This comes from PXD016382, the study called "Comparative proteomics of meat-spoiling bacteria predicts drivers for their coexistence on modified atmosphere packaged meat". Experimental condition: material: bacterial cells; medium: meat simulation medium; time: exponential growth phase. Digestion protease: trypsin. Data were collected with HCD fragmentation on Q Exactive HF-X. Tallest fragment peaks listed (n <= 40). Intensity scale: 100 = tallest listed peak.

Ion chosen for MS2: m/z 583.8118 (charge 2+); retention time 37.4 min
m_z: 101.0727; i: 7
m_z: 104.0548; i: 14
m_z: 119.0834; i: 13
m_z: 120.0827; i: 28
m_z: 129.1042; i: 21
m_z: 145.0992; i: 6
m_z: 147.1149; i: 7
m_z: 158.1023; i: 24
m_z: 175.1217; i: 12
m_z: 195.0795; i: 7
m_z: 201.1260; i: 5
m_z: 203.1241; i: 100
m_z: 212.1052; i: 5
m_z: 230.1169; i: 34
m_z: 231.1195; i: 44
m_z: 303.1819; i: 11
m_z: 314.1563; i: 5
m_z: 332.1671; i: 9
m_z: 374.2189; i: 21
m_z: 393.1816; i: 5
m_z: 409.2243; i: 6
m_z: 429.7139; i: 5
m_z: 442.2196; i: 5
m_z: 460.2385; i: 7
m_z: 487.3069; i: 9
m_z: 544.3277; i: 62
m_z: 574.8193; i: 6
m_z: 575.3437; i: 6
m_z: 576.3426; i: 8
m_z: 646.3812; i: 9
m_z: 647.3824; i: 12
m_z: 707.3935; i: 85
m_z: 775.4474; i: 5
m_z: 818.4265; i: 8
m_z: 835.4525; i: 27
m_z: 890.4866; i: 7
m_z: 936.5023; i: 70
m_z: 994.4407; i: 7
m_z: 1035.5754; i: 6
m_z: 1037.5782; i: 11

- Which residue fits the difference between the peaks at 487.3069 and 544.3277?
  It works out to 57.0208, which fits glycine (G) (residue mass 57.0215).

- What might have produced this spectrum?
  MVTQYGIAGAR
How sure: very strong
Not ruled out: none found

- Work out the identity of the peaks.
  imm. Q 101.0727, imm. M 104.0548, y1 175.1217, int(VT) 201.1260, a2 203.1241, int(TQ-H2O) 212.1052, int(TQ) 230.1169, b2 231.1195, y3 303.1819, b3-H2O 314.1563, b3 332.1671, y4 374.2189, int(TQY) 393.1816, b4-H2O 442.2196, y9-NH3^2 460.2385, y5 487.3069, y6 544.3277, y7 707.3935, y8-NH3 818.4265, y8 835.4525, y9 936.5023, y10 1035.5754

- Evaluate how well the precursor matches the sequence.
  The m/z should be 583.8030 in theory, so the error is +15.1 ppm.

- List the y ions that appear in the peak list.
  y1, y3, y4, y5, y6, y7, y8, y9 and y10.